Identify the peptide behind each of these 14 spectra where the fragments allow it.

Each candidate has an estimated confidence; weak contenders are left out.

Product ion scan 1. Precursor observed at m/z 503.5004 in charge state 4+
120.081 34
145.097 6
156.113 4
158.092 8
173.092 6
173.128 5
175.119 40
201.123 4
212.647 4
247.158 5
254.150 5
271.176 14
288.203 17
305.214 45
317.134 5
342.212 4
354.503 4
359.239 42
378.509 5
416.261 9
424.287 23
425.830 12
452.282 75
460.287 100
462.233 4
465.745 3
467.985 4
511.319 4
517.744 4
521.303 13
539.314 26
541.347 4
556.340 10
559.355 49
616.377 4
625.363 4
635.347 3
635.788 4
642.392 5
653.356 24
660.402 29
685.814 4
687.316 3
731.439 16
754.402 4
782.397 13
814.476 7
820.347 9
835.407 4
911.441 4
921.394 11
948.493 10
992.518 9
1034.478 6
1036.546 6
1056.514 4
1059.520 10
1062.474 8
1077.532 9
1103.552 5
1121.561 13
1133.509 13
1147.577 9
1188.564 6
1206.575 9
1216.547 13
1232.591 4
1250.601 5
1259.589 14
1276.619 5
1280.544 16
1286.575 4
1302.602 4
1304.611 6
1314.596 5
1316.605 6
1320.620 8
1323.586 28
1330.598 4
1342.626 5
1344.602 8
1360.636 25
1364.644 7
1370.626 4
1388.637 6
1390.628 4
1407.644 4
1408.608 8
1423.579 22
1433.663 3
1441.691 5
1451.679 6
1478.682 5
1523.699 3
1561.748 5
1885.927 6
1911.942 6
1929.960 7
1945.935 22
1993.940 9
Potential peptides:
1) [TMTpro]-FSNEEIAM[Oxidation]ATVTALR and a calcium ion in place of two protons (+37.947 Da), position not fixed by the fragments [high]
Precursor neutral mass: 2009.972 Da
What each peak is: 460.287: y4, 452.282: b1, 559.355: y5, 305.214: cleaved tag, 359.239: y3, 175.119: y1, 120.081: imm(F), 660.402: y6, 539.314: b2, 653.356: b3, 424.287: a1, 288.203: y2, 1280.544: b8, 731.439: y7, 271.176: y2-NH3, 1216.547: b8-CH4SO, 1133.509: b7, 521.303: b2-H2O, 782.397: b4, 1062.474: b6, 158.092: y1-NH3, 814.476: y8-CH4SO, 1034.478: a6, 145.097: int. AT-CO, 173.092: int. AT, 1388.637: b10-CH4SO, 642.392: y6-H2O, 173.128: int. TV-CO, 511.319: a2, 342.212: y3-NH3, 541.347: y5-H2O, 201.123: int. TV, 625.363: a3, 754.402: a4, 635.347: b3-H2O

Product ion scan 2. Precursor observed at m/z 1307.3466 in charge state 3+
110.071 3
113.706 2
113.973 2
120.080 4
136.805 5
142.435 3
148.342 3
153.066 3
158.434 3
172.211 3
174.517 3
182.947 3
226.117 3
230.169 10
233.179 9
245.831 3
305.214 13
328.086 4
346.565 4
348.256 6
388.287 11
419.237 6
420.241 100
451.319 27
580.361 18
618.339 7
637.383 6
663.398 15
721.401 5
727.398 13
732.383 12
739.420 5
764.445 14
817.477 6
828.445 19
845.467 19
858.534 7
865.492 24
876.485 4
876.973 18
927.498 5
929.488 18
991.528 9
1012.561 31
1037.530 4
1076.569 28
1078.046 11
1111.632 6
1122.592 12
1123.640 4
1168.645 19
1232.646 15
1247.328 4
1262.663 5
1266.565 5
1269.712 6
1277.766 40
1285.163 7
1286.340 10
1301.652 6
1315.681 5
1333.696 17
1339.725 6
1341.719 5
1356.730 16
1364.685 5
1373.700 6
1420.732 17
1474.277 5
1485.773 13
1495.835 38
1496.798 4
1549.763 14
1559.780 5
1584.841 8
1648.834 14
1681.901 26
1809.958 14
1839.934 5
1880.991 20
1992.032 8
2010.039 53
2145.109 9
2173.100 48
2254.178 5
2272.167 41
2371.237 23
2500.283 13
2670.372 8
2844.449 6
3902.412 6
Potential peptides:
1) [TMTpro]-DPTNIK[TMTpro]W[Dioxidation]GEAGAEYVVESTGVFTTM[Oxidation]EK[TMTpro] [high]
Modified residues: a TMTpro tag on the N-terminus, a TMTpro tag on K6, dioxidation on W7, oxidation on M25 and a TMTpro tag on K27; Molecular formula: C155[13C]21H274N34[15N]6O57S; Precursor neutral mass: 3919.018 Da
What each peak is: 420.241: b1, 2010.039: b13, 2173.100: b14, 2272.167: b15, 1277.766: b6, 1495.835: b7, 1012.561: y6-CH4SO, 1076.569: y6, 451.319: y1, 1681.901: b9, 865.492: y5-CH4SO, 2371.237: b16, 1880.991: b12, 1168.645: y8-CH4SO, 845.467: b5, 828.445: y4, 580.361: y2, 876.973: b10 2+, 929.488: y5, 1333.696: y9, 1420.732: y10, 1356.730: y10-CH4SO, 1232.646: y8, 663.398: y3-CH4SO, 1549.763: y11, 1809.958: b11, 764.445: y4-CH4SO, 1648.834: y12, 305.214: cleaved tag, 727.398: y3, 1485.773: y11-CH4SO, 2500.283: b17, 732.383: b4, 1078.046: b14-H2O 2+, 2145.109: a14, 1992.032: b13-H2O, 1584.841: y12-CH4SO, 1285.163: b18-H2O 2+, 618.339: b3, 858.534: int. PTNIK[TMTpro], 817.477: a5, 2844.449: b21, 1111.632: y7-CH4SO, 1301.652: precursor-NH3 3+, 739.420: b7-H2O 2+, 1315.681: y9-H2O, 1364.685: b20-NH3 2+, 120.080: imm(F)

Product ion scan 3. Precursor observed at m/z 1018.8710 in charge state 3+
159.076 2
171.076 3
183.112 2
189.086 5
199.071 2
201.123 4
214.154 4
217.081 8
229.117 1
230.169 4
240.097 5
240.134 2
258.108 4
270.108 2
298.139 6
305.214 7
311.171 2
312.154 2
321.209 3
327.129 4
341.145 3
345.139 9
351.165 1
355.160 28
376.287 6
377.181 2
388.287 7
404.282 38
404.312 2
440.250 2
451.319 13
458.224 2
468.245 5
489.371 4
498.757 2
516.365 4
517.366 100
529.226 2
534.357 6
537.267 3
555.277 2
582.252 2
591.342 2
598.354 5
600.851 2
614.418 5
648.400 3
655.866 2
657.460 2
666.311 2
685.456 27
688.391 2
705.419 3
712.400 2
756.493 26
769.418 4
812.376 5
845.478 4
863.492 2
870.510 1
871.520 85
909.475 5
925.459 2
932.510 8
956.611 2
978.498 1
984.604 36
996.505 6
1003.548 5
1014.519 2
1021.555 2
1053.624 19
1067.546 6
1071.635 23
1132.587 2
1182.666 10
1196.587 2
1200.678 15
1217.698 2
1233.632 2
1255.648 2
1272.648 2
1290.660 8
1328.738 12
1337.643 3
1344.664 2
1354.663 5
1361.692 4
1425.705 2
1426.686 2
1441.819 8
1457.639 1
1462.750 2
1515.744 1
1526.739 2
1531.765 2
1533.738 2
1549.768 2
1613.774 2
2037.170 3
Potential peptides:
1) [TMTpro]-VIPAADLSEQISTAGTEASGT[Dehydrated]GNM[Oxidation]K[TMTpro] [moderate]
2) [TMTpro]-VIPAADLSEQISTAGTEAS[Dehydrated]GTGNM[Oxidation]K[TMTpro] [very low]
These differ only in where the modification sits.
Precursor neutral mass: 3053.591 Da
What each peak is (best match): 517.366: b2, 871.520: b6, 404.282: b1, 984.604: b7, 355.160: int. PAAD, 685.456: b4, 756.493: b5, 1071.635: b8, 1053.624: b8-H2O, 1200.678: b9, 451.319: y1, 1328.738: b10, 1182.666: b9-H2O, 345.139: int. SEQ, 1290.660: y11-CH4SO, 1441.819: b11, 932.510: y7-CH4SO, 217.081: int. SE, 305.214: cleaved tag, 376.287: a1, 1067.546: y8, 996.505: y7, 534.357: y2-CH4SO, 1354.663: y11, 614.418: b3, 240.097: int. EQ-H2O, 598.354: y2, 909.475: y6, 468.245: int. PAADL, 189.086: int. ST, 1003.548: y8-CH4SO, 258.108: int. EQ, 845.478: y6-CH4SO, 201.123: int. LS, 769.418: y4, 1361.692: y12-CH4SO, 327.129: int. SEQ-H2O, 489.371: a2, 171.076: int. ST-H2O, 648.400: y3-CH4SO, 705.419: y4-CH4SO, 1549.768: y14-CH4SO, 555.277: int. PAADLS, 1613.774: y14, 1462.750: y13-CH4SO, 458.224: int. LSEQ, 1425.705: y12, 240.134: int. PAA, 199.071: int. SE-H2O, 1132.587: y9-CH4SO, 183.112: int. LS-H2O, 1196.587: y9, 657.460: a4, 1526.739: y13, 1233.632: y10-CH4SO, 956.611: a7, 159.076: int. GT, 712.400: y3, 498.757: y7 2+, 978.498: y7-H2O, 229.117: int. DL

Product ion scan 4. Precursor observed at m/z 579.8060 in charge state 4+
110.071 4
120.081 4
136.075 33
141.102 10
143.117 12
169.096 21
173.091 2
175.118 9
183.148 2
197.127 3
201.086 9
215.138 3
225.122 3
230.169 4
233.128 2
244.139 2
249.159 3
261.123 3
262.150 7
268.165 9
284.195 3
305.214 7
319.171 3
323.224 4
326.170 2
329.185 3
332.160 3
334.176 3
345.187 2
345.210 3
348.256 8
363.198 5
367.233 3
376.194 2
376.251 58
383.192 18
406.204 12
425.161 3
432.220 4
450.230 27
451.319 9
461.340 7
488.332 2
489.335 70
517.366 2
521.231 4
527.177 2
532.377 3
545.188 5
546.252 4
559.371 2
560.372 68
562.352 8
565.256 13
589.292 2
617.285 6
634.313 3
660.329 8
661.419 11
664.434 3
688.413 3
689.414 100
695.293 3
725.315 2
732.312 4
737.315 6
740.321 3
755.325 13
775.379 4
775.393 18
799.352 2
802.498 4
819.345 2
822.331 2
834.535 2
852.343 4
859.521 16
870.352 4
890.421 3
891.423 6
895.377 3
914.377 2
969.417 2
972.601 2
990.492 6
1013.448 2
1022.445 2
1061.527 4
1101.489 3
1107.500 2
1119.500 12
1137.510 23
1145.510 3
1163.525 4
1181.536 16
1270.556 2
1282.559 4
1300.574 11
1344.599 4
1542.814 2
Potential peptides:
1) [TMTpro]-AIAELGIYPAVDPLDSTSR and an aluminium ion in place of three protons (+23.958 Da), position not fixed by the fragments [high]
Precursor neutral mass: 2315.195 Da
What each peak is: 689.414: b4, 489.335: b2, 560.372: b3, 376.251: b1, 136.075: imm(Y), 450.230: y4, 169.096: int. PA, 775.393: y7, 859.521: b6, 1181.536: y11, 565.256: y5, 661.419: a4, 141.102: int. PA-CO, 268.165: int. PAV, 175.118: y1, 201.086: int. AE, 660.329: y6-H2O, 348.256: a1, 262.150: y2, 461.340: a2, 305.214: cleaved tag, 617.285: int. PAVD[Cation:Al]PL, 363.198: y3, 1344.599: y12, 802.498: b5, 1163.525: y11-H2O, 432.220: y4-H2O, 332.160: int. YPA, 284.195: int. LGI, 334.176: int. GIY, 261.123: int. YP, 532.377: a3, 972.601: b7, 1013.448: y9, 244.139: y2-H2O, 345.187: y3-H2O, 326.170: int. PLD, 233.128: int. YP-CO, 173.091: int. AE-CO, 914.377: y8

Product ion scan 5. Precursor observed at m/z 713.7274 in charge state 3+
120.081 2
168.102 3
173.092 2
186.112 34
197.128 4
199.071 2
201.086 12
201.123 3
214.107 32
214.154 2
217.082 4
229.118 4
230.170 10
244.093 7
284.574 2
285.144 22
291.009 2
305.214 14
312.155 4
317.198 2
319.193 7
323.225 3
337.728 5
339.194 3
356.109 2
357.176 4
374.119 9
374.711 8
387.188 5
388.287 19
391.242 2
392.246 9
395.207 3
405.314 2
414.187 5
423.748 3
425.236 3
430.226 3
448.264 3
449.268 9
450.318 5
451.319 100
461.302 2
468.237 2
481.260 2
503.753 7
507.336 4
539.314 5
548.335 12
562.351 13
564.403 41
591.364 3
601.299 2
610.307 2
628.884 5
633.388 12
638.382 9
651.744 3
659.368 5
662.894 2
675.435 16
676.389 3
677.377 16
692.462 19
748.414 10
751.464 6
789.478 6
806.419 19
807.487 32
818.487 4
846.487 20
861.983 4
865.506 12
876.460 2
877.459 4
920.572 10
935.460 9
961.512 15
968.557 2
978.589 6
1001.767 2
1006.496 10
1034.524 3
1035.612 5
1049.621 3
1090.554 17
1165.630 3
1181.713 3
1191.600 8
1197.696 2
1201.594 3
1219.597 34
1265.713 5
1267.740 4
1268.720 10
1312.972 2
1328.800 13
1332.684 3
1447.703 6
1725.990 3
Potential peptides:
1) [TMTpro]-IAEK[Succinyl]DEEIDQLK[TMTpro] [high]
Modified residues: a TMTpro tag on the N-terminus, succinylation on K4 and a TMTpro tag on K12; Molecular formula: C81[13C]14H157N17[15N]4O33; Precursor neutral mass: 2138.160 Da
What each peak is: 451.319: y1, 564.403: y2, 1219.597: b7, 807.487: y4, 846.487: b4, 692.462: y3, 1090.554: b6, 675.435: y3-NH3, 961.512: b5, 305.214: cleaved tag, 920.572: y5, 374.119: int. DEE, 1191.600: a7, 789.478: y4-H2O, 1447.703: b9, 818.487: a4, 357.176: int. IDQ, 1201.594: b7-H2O, 423.748: b4 2+, 1049.621: y6, 1332.684: b8, 481.260: b5 2+, 356.109: int. DEE-H2O, 601.299: b7-H2O 2+, 610.307: b7 2+

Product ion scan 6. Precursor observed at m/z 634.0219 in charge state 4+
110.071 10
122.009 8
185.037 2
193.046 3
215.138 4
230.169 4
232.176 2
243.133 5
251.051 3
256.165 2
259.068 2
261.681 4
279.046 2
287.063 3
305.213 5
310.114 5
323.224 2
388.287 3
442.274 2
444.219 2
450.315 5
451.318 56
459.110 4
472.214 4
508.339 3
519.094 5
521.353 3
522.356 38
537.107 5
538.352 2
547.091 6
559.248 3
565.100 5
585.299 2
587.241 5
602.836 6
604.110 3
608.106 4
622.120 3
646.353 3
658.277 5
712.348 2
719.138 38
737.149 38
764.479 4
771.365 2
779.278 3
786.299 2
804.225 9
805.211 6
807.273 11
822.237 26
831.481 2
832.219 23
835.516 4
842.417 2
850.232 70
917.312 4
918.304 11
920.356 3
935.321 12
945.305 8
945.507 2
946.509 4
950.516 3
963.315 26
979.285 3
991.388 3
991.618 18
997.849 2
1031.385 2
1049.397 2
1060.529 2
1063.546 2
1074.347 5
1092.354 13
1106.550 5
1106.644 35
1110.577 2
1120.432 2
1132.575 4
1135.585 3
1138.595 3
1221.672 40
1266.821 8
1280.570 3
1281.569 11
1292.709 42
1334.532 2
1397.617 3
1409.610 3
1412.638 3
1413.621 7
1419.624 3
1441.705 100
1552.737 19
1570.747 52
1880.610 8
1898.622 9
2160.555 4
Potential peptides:
1) EC[+45.9877]C[+45.9877]HGDLLEC[+45.9877]ADDRAELAK[+304.2071] [high]
Precursor neutral mass: 2532.058 Da
What each peak is: 1441.705: y10, 850.232: b7, 451.318: y1, 1570.747: y11, 1292.709: y9, 1221.672: y8, 719.138: b6-H2O, 522.356: y2, 737.149: b6, 1106.644: y7, 963.315: b8, 822.237: a7, 832.219: b7-H2O, 1552.737: y11-H2O, 991.618: y6, 1092.354: b9, 935.321: a8, 110.071: imm(H), 1898.622: b16, 945.305: b8-H2O, 1880.610: b16-H2O, 547.091: b4-H2O, 305.213: cleaved tag, 565.100: b4, 243.133: int. LE, 537.107: a4, 1074.347: b9-H2O, 310.114: int. HGD, 764.479: y4, 472.214: int. DRAE, 215.138: int. LE-CO, 459.110: int. C[+45.9877]HGD, 261.681: y2 2+, 835.516: y5, 604.110: b5-H2O, 251.051: a2, 622.120: b5, 287.063: int. C[+45.9877]H, 842.417: y12 2+, 259.068: int. C[+45.9877]H-CO, 712.348: y10-H2O 2+, 279.046: b2, 997.849: b17-NH3 2+

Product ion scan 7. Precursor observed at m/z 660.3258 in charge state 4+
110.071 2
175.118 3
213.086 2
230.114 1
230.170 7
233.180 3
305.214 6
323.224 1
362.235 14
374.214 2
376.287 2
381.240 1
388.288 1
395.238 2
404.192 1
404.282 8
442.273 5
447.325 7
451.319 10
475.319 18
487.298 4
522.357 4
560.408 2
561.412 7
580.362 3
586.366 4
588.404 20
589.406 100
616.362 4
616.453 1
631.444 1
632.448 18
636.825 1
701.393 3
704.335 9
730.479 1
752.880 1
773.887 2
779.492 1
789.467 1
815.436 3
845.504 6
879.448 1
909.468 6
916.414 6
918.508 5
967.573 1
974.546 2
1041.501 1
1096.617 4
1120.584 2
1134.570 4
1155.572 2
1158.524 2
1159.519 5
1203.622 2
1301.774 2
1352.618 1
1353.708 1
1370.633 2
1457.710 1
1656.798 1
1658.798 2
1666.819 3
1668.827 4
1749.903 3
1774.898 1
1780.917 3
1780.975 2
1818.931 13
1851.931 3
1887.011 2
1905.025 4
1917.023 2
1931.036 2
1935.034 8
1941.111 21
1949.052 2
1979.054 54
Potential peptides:
1) [+304.2071]-HPLHEW[+15.9949]TC[+45.9877]LPDQNDVIQAR [low]
Precursor neutral mass: 2637.274 Da
What each peak is: 916.414: y15-H2O 2+, 305.214: cleaved tag, 442.273: b1, 918.508: b5, 586.366: y5, 487.298: y4, 175.118: y1, 701.393: y6, 815.436: y7, 1203.622: b7-H2O, 374.214: y3, 1120.584: b6, 1370.633: b8, 1155.572: y10, 395.238: b4 2+, 110.071: imm(H), 789.467: b4, 1352.618: b8-H2O, 1041.501: y9-NH3

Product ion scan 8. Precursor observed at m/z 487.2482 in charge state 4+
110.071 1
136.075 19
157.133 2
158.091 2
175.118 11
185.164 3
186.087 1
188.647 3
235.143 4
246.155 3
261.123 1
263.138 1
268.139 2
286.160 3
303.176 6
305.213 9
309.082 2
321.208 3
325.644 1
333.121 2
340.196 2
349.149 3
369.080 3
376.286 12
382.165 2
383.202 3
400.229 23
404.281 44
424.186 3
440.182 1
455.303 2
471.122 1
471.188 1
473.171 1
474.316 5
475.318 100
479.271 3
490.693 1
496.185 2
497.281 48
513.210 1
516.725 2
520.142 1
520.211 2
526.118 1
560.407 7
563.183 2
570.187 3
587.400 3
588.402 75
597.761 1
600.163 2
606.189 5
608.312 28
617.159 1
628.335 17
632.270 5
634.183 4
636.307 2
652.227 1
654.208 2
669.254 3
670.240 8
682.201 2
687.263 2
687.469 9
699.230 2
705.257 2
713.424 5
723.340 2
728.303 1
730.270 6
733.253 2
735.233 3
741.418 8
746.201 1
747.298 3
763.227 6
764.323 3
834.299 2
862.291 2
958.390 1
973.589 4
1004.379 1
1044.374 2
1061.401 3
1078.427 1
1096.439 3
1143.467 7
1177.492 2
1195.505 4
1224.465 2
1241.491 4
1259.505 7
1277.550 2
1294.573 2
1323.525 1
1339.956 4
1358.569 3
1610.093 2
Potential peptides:
1) [TMTpro]-VALVYGQM[Oxidation]NEPPGAR + an aluminium ion in place of three protons (+23.958 Da) (site open) [high]
Precursor neutral mass: 1944.964 Da
What each peak is: 475.318: b2, 588.402: b3, 497.281: y5, 404.281: b1, 400.229: y4, 136.075: imm(Y), 376.286: a1, 175.118: y1, 687.469: b4, 305.213: cleaved tag, 560.407: a3, 1259.505: y11, 303.176: y3, 632.270: y6-H2O, 1241.491: y11-H2O, 1195.505: y11-CH4SO, 235.143: int. VY-CO, 383.202: y4-NH3, 764.323: y7, 1096.439: y10, 1358.569: y12, 747.298: y7-NH3, 349.149: int. YGQ, 246.155: y2, 1294.573: y12-CH4SO, 496.185: int. YGQM[Oxidation], 158.091: y1-NH3, 520.211: y9 2+, 333.121: int. GQM[Oxidation], 1078.427: y10-H2O, 263.138: int. VY, 325.644: y6 2+, 186.087: int. GQ

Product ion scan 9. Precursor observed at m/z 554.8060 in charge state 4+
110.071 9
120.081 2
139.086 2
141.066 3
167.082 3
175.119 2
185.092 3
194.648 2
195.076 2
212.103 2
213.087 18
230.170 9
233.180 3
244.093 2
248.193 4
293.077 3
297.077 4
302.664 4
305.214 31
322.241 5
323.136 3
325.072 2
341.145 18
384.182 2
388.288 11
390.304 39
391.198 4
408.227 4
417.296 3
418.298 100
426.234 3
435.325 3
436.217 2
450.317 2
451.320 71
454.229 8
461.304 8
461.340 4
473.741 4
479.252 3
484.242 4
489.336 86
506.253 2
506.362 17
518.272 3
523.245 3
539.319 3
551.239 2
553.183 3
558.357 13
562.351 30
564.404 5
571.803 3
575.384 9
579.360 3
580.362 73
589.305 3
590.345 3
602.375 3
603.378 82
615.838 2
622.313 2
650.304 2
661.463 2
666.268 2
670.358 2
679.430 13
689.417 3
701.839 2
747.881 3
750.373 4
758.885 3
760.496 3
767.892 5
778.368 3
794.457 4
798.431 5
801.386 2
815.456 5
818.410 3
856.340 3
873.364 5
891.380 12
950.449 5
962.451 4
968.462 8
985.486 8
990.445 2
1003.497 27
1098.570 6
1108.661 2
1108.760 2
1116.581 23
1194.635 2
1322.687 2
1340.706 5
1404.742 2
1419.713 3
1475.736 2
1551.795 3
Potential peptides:
1) [TMTpro]-IANPDQLLTQDVEK[TMTpro], carrying an aluminium ion in place of three protons (+23.958 Da) at an undetermined site [high]
Precursor neutral mass: 2215.195 Da
What each peak is: 418.298: b1, 489.336: b2, 603.378: b3, 580.362: y2, 451.320: y1, 390.304: a1, 305.214: cleaved tag, 562.351: y2-H2O, 213.087: int. PD, 341.145: int. PDQ, 679.430: y3, 575.384: a3, 454.229: int. PDQL, 798.431: b5-NH3, 815.456: b5, 473.741: y5 2+, 461.340: a2, 750.373: y10-NH3 2+, 185.092: int. PD-CO, 758.885: y10 2+, 818.410: y4, 571.803: y7-H2O 2+, 244.093: int. DQ, 212.103: int. NP, 801.386: y4-NH3

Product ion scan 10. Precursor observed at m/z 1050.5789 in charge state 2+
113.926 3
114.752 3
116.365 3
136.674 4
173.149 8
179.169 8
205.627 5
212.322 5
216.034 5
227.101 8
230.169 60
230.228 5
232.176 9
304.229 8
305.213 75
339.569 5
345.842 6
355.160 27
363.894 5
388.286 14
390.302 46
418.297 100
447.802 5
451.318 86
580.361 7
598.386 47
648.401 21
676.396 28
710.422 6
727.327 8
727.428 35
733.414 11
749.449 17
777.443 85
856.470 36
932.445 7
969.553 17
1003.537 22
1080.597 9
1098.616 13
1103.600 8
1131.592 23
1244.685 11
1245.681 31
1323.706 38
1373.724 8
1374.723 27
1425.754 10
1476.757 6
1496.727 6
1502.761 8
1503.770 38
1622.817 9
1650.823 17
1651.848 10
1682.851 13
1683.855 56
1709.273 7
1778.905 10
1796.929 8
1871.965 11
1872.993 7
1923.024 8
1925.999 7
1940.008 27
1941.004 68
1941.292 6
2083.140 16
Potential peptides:
1) [TMTpro]-IE[Dehydrated]FTPEQIEEFK[TMTpro] [high]
Modified residues: a TMTpro tag on the N-terminus, dehydration on E2 and a TMTpro tag on K12; Molecular formula: C86[13C]14H152N16[15N]4O28; Precursor neutral mass: 2099.143 Da
What each peak is: 418.297: b1, 451.318: y1, 777.443: b4, 305.213: cleaved tag, 598.386: y2, 390.302: a1, 1323.706: y8, 856.470: y4, 727.428: y3, 676.396: b3, 355.160: int. PEQ, 1131.592: b7, 1003.537: b6, 648.401: a3, 969.553: y5, 749.449: a4, 1682.851: y11, 1244.685: b8, 227.101: int. PE, 1103.600: a7, 1502.761: b10, 1373.724: b9

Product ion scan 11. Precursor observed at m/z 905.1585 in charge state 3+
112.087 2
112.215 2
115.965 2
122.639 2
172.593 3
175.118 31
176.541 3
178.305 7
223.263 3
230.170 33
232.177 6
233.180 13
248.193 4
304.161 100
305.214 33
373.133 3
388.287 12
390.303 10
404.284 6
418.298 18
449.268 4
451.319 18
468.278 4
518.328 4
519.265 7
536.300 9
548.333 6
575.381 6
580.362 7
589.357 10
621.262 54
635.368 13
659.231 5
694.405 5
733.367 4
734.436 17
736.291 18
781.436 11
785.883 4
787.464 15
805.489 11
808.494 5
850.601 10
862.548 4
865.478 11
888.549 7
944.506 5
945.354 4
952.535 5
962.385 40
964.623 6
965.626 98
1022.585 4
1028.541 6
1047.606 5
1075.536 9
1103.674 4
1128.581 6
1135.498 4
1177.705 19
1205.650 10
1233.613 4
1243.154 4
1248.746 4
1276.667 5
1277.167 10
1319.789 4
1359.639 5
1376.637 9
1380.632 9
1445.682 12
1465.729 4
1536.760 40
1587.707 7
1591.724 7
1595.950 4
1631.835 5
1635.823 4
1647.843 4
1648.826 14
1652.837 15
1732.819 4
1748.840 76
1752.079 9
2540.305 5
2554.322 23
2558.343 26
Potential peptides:
1) [TMTpro]-IK[TMTpro]DPDAAK[TMTpro]PEDW[Oxidation]DER [moderate]
Precursor neutral mass: 2712.454 Da
What each peak is: 304.161: y2, 965.626: b3, 1748.840: y12, 621.262: y4, 962.385: y7, 1536.760: y10, 305.214: cleaved tag, 175.118: y1, 1177.705: b5, 418.298: b1, 736.291: y5, 787.464: int. PDAAK[TMTpro], 1205.650: b13 2+, 589.357: b5 2+, 850.601: b2, 390.303: a1, 1752.079: b8, 575.381: int. AAK[TMTpro], 548.333: int. K[TMTpro]D, 659.231: int. PEDW[Oxidation]D, 1465.729: y9, 1319.789: b7, 945.354: y7-NH3, 1248.746: b6, 733.367: y9 2+, 112.087: imm(R-NH3)

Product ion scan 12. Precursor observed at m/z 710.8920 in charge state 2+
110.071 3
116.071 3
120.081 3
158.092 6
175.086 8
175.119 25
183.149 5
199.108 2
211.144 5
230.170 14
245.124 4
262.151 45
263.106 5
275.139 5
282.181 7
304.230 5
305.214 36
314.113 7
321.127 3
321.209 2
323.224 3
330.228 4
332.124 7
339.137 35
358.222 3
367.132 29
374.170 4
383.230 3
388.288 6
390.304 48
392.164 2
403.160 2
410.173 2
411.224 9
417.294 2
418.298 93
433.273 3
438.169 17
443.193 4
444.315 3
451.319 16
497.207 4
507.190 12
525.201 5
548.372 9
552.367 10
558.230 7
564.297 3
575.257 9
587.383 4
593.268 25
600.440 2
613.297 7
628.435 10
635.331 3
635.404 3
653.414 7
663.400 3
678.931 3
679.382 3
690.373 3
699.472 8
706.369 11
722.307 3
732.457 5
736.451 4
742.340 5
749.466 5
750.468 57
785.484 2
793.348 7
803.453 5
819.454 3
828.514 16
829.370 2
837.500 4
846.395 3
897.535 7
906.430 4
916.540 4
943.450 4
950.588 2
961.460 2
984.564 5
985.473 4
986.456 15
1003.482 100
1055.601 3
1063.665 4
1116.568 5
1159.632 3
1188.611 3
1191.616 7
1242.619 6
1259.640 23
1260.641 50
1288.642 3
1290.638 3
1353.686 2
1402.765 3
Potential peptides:
1) [TMTpro]-IPLAEW[Oxidation]ESR [moderate]
Precursor neutral mass: 1419.769 Da
What each peak is: 1003.482: y8, 418.298: b1, 390.304: a1, 262.151: y2, 305.214: cleaved tag, 175.119: y1, 593.268: y4, 828.514: b5, 986.456: y8-NH3, 628.435: b3, 411.224: int. PLAE, 575.257: y4-H2O, 699.472: b4, 282.181: int. PLA, 314.113: int. EW[Oxidation]-H2O, 332.124: int. EW[Oxidation], 613.297: int. PLAEW[Oxidation], 793.348: y6, 158.092: y1-NH3, 211.144: int. PL, 742.340: int. PLAEW[Oxidation]E, 183.149: int. PL-CO, 374.170: y3-NH3, 985.473: y8-H2O, 245.124: y2-NH3, 906.430: y7, 1159.632: b7, 722.307: y5, 600.440: a3, 403.160: int. AEW[Oxidation]

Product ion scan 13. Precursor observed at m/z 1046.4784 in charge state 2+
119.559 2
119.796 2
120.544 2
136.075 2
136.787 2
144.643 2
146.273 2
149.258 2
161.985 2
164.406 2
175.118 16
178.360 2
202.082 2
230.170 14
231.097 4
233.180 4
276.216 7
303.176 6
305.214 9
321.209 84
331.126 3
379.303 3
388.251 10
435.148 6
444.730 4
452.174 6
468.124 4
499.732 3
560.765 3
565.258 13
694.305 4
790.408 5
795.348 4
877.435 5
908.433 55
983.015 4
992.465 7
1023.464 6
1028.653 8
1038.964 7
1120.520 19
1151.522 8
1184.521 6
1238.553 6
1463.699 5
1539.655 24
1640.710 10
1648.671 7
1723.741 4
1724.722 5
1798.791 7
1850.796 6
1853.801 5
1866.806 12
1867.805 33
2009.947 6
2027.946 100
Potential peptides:
1) [+304.2071]-M[+15.9949]TN[-17.0265]GFSGADLTEIC[+45.9877]QR [low]
Precursor neutral mass: 2090.942 Da
What each peak is: 908.433: y7, 1539.655: y14, 1120.520: b9-CH4SO, 175.118: y1, 565.258: y4, 1640.710: y15, 305.214: cleaved tag, 1151.522: y10, 303.176: y2, 1238.553: y11, 452.174: y3, 435.148: y3-NH3, 1184.521: b9, 1023.464: y8, 1463.699: b12-CH4SO, 877.435: b6-CH4SO, 790.408: b5-CH4SO, 795.348: y6, 694.305: y5, 331.126: int. SGAD

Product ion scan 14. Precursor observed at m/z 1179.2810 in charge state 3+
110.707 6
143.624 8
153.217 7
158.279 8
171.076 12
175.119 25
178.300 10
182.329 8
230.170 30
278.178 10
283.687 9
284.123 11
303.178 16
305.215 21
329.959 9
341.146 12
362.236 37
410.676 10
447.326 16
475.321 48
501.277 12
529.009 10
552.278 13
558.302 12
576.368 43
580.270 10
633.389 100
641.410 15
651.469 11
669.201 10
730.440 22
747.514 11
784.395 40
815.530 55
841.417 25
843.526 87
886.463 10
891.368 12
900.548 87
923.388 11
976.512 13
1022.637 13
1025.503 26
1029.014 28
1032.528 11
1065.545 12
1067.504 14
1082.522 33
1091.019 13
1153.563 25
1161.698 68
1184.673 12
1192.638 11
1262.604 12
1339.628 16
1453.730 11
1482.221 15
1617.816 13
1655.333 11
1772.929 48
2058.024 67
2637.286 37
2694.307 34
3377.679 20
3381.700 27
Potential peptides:
1) [TMTpro]-GLTGPIGP[Oxidation]P[Oxidation]GPAGAP[Oxidation]GDK[TMTpro]GEAGPSGP[Oxidation]P[Oxidation]GPTGAR [very low]
2) [TMTpro]-GLTGPIGPP[Oxidation]GP[Oxidation]AGAP[Oxidation]GDK[TMTpro]GEAGPSGP[Oxidation]P[Oxidation]GPTGAR [very low]
These differ only in where the modification sits.
Precursor neutral mass: 3534.821 Da
What each peak is (best match): 633.389: b4, 900.548: b7, 843.526: b6, 815.530: a6, 475.321: b2, 576.368: b3, 784.395: y8, 362.236: b1, 1082.522: y12, 1029.014: y19 2+, 1025.503: y11, 841.417: y9, 175.119: y1, 1153.563: y13, 730.440: b5, 305.215: cleaved tag, 447.326: a2, 1339.628: y15, 303.178: y3, 341.146: int. GP[Oxidation]P[Oxidation]G, 501.277: y5, 171.076: int. GP[Oxidation], 558.302: y6, 284.123: int. GP[Oxidation]P[Oxidation], 886.463: y16 2+

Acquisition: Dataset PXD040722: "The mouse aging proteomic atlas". Source species: Mus musculus. Protease: trypsin. Which instrument? Orbitrap Fusion Lumos.